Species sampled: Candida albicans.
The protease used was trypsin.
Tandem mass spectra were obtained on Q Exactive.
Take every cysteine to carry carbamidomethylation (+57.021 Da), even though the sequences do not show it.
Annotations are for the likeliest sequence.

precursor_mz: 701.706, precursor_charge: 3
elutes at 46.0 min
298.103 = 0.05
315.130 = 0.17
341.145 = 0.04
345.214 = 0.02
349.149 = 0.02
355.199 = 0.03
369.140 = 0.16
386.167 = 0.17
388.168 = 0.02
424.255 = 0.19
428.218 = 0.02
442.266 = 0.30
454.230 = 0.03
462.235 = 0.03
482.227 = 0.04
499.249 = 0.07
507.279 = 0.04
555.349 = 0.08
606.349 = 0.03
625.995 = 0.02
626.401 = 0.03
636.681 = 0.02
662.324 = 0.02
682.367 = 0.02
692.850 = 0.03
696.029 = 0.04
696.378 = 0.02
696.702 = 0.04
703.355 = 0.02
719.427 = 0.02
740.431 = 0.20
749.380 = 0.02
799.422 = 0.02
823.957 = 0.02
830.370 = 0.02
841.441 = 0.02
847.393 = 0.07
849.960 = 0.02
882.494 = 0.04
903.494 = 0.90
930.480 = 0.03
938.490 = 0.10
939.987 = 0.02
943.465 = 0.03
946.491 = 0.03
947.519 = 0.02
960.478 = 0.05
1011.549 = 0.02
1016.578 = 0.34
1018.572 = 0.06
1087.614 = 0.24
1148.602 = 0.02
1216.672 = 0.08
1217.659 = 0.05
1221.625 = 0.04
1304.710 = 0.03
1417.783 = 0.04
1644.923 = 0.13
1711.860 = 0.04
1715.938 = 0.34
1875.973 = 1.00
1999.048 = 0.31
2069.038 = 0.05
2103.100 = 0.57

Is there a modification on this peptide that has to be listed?
No modification to report.

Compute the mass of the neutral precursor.
The calculation (m/z − 1.00728) × 3 returns 2102.096 Da.

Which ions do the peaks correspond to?
b3 (388.168), y5 (507.279), y6 (606.349), y16^3 (625.995), b11^2 (692.850), precursor-17^3 (696.029), y7 (719.427), b12^2 (749.380), b7 (799.422), y15-17^2 (849.960), y8 (882.494), y16^2 (938.490), b16^2 (943.465), y9 (1011.549), y10 (1148.602), b10 (1221.625), y11 (1304.710), y12 (1417.783), y14 (1644.923), y15 (1715.938), y16 (1875.973), precursor (2103.100)

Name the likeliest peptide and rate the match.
{"NLCANLIRHEYIVTTSAK": 0.99}
Likely co-fragmented peptide: ANEAIYNAIPTPK [z=2] - b3 (315.130), y3 (345.214), b4 (386.167), y4 (442.266), y5 (555.349), y7 (740.431), b8 (847.393), y8 (903.494), b9 (960.478), y9 (1016.578), y10 (1087.614)